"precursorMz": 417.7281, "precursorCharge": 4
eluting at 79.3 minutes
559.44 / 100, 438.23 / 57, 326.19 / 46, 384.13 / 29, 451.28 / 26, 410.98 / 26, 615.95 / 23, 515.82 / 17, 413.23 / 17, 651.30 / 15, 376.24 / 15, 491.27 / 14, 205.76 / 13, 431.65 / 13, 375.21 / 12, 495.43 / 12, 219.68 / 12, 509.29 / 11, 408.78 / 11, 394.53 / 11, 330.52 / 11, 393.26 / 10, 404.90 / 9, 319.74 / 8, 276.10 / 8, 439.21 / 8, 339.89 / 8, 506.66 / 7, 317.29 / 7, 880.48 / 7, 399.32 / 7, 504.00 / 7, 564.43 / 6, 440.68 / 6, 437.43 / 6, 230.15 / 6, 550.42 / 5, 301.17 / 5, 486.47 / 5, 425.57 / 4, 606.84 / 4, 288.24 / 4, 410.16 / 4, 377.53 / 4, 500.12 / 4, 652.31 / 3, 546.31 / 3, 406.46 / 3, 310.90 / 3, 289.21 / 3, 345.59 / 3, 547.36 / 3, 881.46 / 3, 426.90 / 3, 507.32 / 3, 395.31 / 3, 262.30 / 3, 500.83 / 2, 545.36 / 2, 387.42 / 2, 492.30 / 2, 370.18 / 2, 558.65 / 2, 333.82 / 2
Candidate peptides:
1) (+229.16)-AHLSELHC(+57.02)DK(+229.16): very high
Formula: C66[13C]8H120N18[15N]2O21S
Calculated mass: 1666.8867 Da
Error: -2.0 ppm
Intensity explained: 71%
Bond coverage: 9 of 9
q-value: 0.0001
Observed mass: 1666.883 Da
Peptide ends: one end was not made by the enzyme
Order not fixed by the main ion series: none
Peak identities: 559.44 (y7++); 438.23 (b2); 326.19 (y3++); 384.13 (b5++); 451.28 (y5++); 410.98 (y8+++); 615.95 (y8++); 515.82 (y6++); 413.23 (prec-H2O++++); 651.30 (y3); 376.24 (y1); 491.27 (y2); 431.65 (b9+++ or b6-H2O++); 375.21 (b5-H2O++); 219.68 (b2++); 509.29 (b7++); 393.26 (b8+++); 319.74 (b4++); 276.10 (b3++); 439.21 (b2 isotope); 880.48 (b6); 301.17 (b1); 410.16 (a2); 652.31 (y3 isotope); 881.46 (b6 isotope); 492.30 (y2 isotope)

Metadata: In terms of species, the sample is from Rattus norvegicus. Conditions of this sample: strain: Han Wistar (RjHan:WI); time: 12 weeks on diet; diet: CDAA and CSAA animals mixed in one TMT plex. The enzyme used for digestion was trypsin. Fragment spectra were generated by CID and measured on Orbitrap Fusion Lumos. Low-resolution MS/MS; allow 0.5 m/z on fragment masses.